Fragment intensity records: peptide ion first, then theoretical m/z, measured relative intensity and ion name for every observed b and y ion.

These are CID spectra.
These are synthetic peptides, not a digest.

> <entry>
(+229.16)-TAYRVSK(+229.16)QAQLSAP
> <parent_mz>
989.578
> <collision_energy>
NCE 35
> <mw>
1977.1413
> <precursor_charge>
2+
m/z|Relative intensity|assignment
632.893|3|b7 2+
696.922|6|b8 2+
714.378|1|y7
721.419|2|b4
732.440|11|b9 2+
788.954|1|y12 2+
796.470|41|b10 2+
824.473|2|y13 2+
853.012|40|b11 2+
896.528|83|b12 2+
907.520|2|b6
932.046|100|b13 2+
1071.636|1|y8
1158.668|1|y9
1257.736|2|y10
1264.778|3|b7
1392.836|1|b8
1463.873|2|b9
1591.932|1|b10

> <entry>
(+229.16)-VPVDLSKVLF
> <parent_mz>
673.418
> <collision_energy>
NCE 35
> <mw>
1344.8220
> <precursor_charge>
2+
m/z|Relative intensity|assignment
279.170|3|y2
329.239|25|b1
378.239|3|y3
411.242|7|y7 2+
426.291|1|b2
460.776|3|y8 2+
484.803|22|b7 2+
506.334|7|y4
509.303|12|y9 2+
525.360|81|b3
534.337|89|b8 2+
590.879|100|b9 2+
593.366|7|y5
640.387|42|b4
706.450|11|y6
753.471|56|b5
840.503|65|b6
968.598|26|b7
1017.598|17|y9
1067.666|4|b8

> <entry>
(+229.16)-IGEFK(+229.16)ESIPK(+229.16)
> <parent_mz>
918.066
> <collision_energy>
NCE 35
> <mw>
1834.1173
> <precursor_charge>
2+
m/z|Relative intensity|assignment
343.254|5|b1
376.276|11|y1
400.276|2|b2
473.328|100|y2
517.326|7|b5 2+
529.318|13|b3
580.376|2|y6 2+
581.847|5|b6 2+
586.413|4|y3
625.363|16|b7 2+
653.910|13|y7 2+
673.445|40|y4
676.387|4|b4
681.905|12|b8 2+
718.432|3|y8 2+
730.432|4|b9 2+
746.942|20|y9 2+
802.487|7|y5
1033.645|11|b5
1159.745|6|y6
1162.687|23|b6
1249.719|23|b7
1306.813|8|y7
1362.803|59|b8
1435.856|1|y8
1492.878|11|y9